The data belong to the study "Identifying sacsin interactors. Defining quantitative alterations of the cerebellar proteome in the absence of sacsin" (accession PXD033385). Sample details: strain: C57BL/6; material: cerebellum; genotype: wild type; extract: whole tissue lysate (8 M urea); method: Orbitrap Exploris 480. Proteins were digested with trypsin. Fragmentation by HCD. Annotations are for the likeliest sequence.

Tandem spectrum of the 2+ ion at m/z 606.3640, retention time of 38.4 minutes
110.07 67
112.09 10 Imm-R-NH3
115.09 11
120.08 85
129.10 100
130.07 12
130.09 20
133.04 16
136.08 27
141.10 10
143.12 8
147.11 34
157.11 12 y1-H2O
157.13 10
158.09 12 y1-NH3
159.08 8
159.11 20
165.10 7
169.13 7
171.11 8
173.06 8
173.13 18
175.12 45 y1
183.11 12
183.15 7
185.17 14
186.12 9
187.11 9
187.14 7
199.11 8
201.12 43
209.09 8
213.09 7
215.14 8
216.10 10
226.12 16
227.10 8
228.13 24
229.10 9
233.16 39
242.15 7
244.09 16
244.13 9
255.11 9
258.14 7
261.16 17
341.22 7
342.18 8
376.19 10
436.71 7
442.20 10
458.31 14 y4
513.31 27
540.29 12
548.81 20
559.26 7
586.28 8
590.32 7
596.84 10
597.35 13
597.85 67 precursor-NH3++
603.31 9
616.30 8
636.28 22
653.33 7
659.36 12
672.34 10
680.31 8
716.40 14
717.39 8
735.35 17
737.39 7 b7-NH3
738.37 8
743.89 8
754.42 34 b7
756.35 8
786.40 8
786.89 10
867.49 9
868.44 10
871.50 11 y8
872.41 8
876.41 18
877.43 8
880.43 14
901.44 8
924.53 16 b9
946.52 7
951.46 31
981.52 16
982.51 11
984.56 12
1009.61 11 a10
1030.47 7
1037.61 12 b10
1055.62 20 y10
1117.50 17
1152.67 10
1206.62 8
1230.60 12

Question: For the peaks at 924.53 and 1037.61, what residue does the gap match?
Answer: The separation is 113.08, consistent with leucine or isoleucine (L/I) at residue mass 113.08.

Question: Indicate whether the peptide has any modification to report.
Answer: No modification to report.

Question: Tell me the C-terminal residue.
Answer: R = arginine.

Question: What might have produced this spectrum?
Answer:
* RAIGNIELGIR (prob. 99%)

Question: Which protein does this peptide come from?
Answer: Microtubule-associated protein 1B (MAP1B, P46821, Homo sapiens), residues 54 to 64; the same sequence is also encoded elsewhere (other genes: 1).

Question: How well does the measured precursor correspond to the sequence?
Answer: The m/z should be 606.3646 in theory, so the error is -1.0 ppm.

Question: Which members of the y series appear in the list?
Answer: y1, y4, y8 and y10.